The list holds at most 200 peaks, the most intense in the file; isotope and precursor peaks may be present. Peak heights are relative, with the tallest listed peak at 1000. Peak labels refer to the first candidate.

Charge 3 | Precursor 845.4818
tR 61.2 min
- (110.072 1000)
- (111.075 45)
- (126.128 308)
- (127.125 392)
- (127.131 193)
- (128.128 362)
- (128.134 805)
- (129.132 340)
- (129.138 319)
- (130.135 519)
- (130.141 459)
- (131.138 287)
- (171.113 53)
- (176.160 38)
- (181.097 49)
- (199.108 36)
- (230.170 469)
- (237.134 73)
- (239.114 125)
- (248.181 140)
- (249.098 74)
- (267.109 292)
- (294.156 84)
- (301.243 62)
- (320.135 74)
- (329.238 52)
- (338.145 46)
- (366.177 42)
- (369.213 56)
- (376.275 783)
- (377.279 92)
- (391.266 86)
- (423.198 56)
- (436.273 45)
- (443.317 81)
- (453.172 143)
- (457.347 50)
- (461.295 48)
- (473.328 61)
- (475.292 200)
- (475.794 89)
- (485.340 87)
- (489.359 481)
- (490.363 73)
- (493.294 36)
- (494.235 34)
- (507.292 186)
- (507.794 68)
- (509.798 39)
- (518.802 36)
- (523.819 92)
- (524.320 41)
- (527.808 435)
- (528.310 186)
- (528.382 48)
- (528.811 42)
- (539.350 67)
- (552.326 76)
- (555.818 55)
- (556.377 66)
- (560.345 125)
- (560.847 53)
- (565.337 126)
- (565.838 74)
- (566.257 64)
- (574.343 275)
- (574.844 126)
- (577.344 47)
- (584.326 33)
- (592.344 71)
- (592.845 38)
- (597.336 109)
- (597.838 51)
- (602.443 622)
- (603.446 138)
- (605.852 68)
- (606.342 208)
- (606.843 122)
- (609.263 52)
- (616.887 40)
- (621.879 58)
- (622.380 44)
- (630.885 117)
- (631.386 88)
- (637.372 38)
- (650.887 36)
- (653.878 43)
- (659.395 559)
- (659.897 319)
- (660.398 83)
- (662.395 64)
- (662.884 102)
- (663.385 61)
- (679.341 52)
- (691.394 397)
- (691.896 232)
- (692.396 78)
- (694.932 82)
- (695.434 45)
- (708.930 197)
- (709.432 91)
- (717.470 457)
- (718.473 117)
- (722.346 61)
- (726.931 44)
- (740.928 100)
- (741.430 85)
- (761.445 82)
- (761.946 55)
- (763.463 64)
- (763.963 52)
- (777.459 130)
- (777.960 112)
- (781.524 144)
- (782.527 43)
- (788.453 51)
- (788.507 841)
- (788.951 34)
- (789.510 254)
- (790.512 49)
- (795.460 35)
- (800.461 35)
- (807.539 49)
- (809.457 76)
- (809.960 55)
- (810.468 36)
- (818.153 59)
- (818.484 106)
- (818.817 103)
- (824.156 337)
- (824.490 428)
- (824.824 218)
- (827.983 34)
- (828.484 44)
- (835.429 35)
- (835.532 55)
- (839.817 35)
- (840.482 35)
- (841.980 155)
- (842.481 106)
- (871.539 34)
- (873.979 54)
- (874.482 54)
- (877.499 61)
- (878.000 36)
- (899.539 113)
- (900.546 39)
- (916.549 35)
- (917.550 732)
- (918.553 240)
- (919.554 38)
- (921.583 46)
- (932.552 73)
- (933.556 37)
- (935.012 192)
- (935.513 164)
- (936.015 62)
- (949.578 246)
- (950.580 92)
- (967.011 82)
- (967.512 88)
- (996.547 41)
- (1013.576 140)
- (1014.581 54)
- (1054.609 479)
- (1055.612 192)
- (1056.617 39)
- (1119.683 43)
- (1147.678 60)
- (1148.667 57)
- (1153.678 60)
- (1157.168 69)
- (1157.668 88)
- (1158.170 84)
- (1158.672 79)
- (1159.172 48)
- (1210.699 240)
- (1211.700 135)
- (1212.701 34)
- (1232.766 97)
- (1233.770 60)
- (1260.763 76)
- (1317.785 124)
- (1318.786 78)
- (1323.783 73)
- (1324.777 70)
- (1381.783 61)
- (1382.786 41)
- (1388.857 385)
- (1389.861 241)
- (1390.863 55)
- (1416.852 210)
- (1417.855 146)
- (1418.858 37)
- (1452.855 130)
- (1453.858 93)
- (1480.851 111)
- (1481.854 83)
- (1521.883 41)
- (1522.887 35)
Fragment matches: immonium H 110.072; y5+ 788.507; reporter 128.134; y1+ 376.275; y6+ 917.550; y3+ 602.443; reporter 130.135; y2+ 489.359; y7+ 1054.609; intact tag 230.170; reporter 130.141; y4+ 717.470; y7++ 527.808; p-CH4SO+++ 13C 824.490; b11++ 691.394; reporter 127.125; reporter 128.128; reporter 129.132; p-CH4SO+++ 824.156; reporter 129.138; reporter 126.128; int(HE) 267.109; reporter 131.138; y5+ 13C 789.510; b7-CH4SO+ 949.578; y6+ 13C 918.553; y9+ 1210.699; b11++ 13C 691.896; p-CH4SO+++ 13C2 824.824; b12-CH4SO+ 1416.852; b9++ 606.342; reporter 127.131; y7+ 13C 1055.612; y7++ 13C 528.310; b7++ 507.292; b12-CH4SO+ 13C 1417.855; int(HEAD) 453.172; b7+ 1013.576; y3+ 13C 603.446; y9+ 13C 1211.700; a12+ 1452.855; int(HE-CO) 239.114; b11-CH4SO+ 1317.785; b9++ 13C 606.843; y4+ 13C 718.473; b6+ 899.539; b12+ 1480.851; b9-H2O++ 597.336; b10++ 662.884; b12++ 740.928; a12+ 13C 1453.858; y1+ 13C 377.279; b7-CH4SO+ 13C 950.580; b16++ 13C 967.512; b2+ 485.340; b12++ 13C 741.430; int(GVH) 294.156; b12+ 13C 1481.854; b16++ 967.011; y12++ 761.445; b11++ 13C2 692.396; b11-CH4SO+ 13C 1318.786; b13++ 809.457; b10-CH4SO+ 1260.763; int(HEA-H2O) 320.135; int(HE-H2O) 249.098; y2+ 13C 490.363; y10+ 1323.783; int(VH) 237.134; y10+ 13C 1324.777; b7++ 13C 507.794; y9++ 605.852; b3-NH3+ 539.350; b3+ 556.377; y10++ 662.395; a1+ 301.243; b11+ 1381.783; b10++ 13C 663.385; b9-CH4SO+ 1147.678; y8+ 1153.678; int(GVHE) 423.198; int(PTLG) 369.213; y12++ 13C 761.946; b6-CH4SO+ 835.532; b13++ 13C 809.960; b8++ 555.818; b7+ 13C 1014.581; b14++ 873.979; b14++ 13C 874.482; int(LG) 171.113; b1+ 329.238; b9-H2O++ 13C 597.838; a2+ 457.347; y5+ 13C2 790.512; int(PT-H2O) 181.097; a3+ 528.382; y8++ 577.344; int(HEA) 338.145; immonium H 13C 111.075; b10-H2O++ 653.878; int(VHE) 366.177; y7++ 13C2 528.811; b11+ 13C 1382.786; b7-NH3+ 996.547; y12+ 1521.883; y7+ 13C2 1056.617; b6+ 13C 900.546; y6+ 13C2 919.554; b12-CH4SO+ 13C2 1418.858; int(PT) 199.108; y7-H2O++ 518.802; b13++ 13C2 810.468; b5+ 800.461; y12+ 13C 1522.887; p-NH3+++ 839.817; a6+ 871.539; y9+ 13C2 1212.701
Proposed sequence: [+229.1629]-VRAPM[+15.9949]VNPTLGVHEADLLK[+229.1629]
Confidence: almost certain, 99%
Elemental formula: C107[13C]8H194N28[15N]2O31S
Calculated monoisotopic mass: 2533.4456 Da
Explained intensity: 73%
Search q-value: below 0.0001
Residues the ladder does not order: P4-M5

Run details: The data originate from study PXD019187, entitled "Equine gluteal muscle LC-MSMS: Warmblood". Sample species: Equus caballus. Recorded for this sample: strain: Warmblood; material: gluteus medius muscle; mixed groups: myofibrillar myopathy and control horses in one TMT10 set; extract: RIPA buffer protein extract, tryptic peptides. Enzyme: trypsin. MS used: Q Exactive HF.